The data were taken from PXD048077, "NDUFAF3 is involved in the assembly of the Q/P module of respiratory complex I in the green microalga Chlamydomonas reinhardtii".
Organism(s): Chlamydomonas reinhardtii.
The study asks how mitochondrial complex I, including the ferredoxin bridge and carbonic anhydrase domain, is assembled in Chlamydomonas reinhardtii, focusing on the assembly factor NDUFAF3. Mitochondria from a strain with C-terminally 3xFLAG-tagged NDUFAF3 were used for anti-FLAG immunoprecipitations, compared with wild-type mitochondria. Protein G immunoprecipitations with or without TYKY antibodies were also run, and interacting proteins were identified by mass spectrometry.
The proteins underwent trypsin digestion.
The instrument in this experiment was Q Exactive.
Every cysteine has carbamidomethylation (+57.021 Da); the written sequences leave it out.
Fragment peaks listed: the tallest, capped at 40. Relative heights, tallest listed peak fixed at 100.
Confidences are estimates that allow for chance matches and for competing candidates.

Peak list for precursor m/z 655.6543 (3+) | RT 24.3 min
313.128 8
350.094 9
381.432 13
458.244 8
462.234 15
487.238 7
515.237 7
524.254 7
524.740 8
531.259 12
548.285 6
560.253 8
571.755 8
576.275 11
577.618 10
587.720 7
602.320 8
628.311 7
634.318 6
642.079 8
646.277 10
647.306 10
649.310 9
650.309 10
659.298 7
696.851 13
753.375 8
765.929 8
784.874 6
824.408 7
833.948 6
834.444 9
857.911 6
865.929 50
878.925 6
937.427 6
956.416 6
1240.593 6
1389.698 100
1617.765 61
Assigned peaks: 1617.765 y14, 865.929 y15^2, 577.618 y15^3, 462.234 b4, 576.275 b5, 647.306 y6-CH4SO, 524.254 y9-NH3^2, 548.285 a5, 634.318 p-CH4SO^3
Call: SFLNNPDLKPQM(+15.99)NSSTR [90%]
Formula: C82H133N25O29S | Precursor mass error: -0.6 ppm | Matched intensity: 34% | Cleavages seen: 4 of 16 | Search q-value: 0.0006 | Taxon: Chlamydomonas reinhardtii | Order taken from the database: S1-F2, P6-R17